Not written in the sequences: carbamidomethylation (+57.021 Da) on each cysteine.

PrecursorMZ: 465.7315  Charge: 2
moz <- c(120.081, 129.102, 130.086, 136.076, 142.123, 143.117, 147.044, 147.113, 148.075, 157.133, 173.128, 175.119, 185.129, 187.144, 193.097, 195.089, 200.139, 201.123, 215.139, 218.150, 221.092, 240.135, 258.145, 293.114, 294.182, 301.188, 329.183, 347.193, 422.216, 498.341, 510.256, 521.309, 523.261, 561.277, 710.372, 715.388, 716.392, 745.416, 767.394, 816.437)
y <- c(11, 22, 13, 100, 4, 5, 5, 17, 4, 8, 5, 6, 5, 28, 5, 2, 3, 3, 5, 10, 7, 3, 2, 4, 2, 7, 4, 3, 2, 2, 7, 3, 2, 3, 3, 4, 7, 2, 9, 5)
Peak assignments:
y_1	147.113
y_2	218.150
y_3	347.193
y_4	510.256
y_6	710.372
y_7	767.394
b_2	221.092
y_1-H2O	129.102
y_1-NH3	130.086
y_2-H2O	200.139
y_2-NH3	201.123
y_3-H2O	329.183
a_2	193.097
GSI-H2O internal	240.135
GSI internal	258.145
YE internal	293.114
Imm-Y	136.076
Top candidate: YGSIYEAK
Confidence: 99%
Mods: none
Precursor mass error: -1.1 ppm
Cleavages seen: 6 of 7

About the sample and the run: Digested with trypsin. Which instrument and fragmentation? Q Exactive HF and HCD.